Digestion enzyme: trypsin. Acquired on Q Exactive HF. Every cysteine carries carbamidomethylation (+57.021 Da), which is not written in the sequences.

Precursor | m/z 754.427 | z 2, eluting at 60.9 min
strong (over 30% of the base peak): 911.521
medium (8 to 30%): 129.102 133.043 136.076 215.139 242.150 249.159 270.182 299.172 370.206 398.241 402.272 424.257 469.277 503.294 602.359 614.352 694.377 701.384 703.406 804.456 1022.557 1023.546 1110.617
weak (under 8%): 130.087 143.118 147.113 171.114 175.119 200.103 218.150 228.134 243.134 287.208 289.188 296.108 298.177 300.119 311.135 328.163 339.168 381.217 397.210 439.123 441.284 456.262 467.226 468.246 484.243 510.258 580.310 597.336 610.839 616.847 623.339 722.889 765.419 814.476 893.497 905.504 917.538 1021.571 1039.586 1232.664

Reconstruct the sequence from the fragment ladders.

The precursor sits at m/z 754.427 with charge 2+, so the neutral mass is 1506.839 Da.

y series, C-terminal residue first, counted from water plus a proton (19.018):
y1 147.113: +128.095 = K
y2 218.150: +71.037 = A
y3 289.188: +71.038 = A
y4 402.272: +113.084 = L/I
y6 614.352: +212.080 = a gap, perhaps D + P
y7 701.384: +87.032 = S
y8 814.476: +113.092 = L/I
y9 911.521: +97.045 = P
y10 1039.586: +128.065 = Q
y11 1110.617: +71.031 = A
From: last y ion; to: whole peptide (MH+); difference: 397.23 = a gap of unknown composition

The b ions, taken from the N-terminus, build up from a proton (1.007):
b ion 270.182: +269.175 = a gap, perhaps L/I + R
b ion 398.241: +128.059 = Q
b ion 469.277: +71.036 = A
b ion 597.336: +128.059 = Q

Sequence with mass gaps: (269.175 Da)QAQPLS(212.080 Da)LAAK. Leu and Ile weigh the same, so both are written L.

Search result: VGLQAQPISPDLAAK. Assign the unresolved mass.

269.175 Da is VGL, whose residues add up to 269.174.
212.080 Da is PD, whose residues add up to 212.080.
The whole peptide comes to 1506.841 Da, against 1506.839 measured.

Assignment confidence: 0.99
Assigned peaks:
y1+: 147.113
y2+: 218.150
y3+: 289.188
y4+: 402.272
y6+: 614.352
y7+: 701.384
y8+: 814.476
y9+: 911.521
y9++: 456.262
y10+: 1039.586
y11+: 1110.617
b3+: 270.182
b4+: 398.241
b5+: 469.277
b6+: 597.336
y1-NH3+: 130.087
y10-H2O+: 1021.571
y10-NH3+: 1022.557
y12-H2O++: 610.839
b4-NH3+: 381.217
b6-NH3+: 580.310
a2+: 129.102
a5+: 441.284
internal GL-CO: 143.118
internal GL: 171.114
internal QA: 200.103
internal LQ: 242.150
internal PIS: 298.177
internal GLQ: 299.172
internal SPD: 300.119
internal QAQ: 328.163
internal PDLA: 397.210
internal PDLAA: 468.246
internal PISPD: 510.258
internal PISPDL: 623.339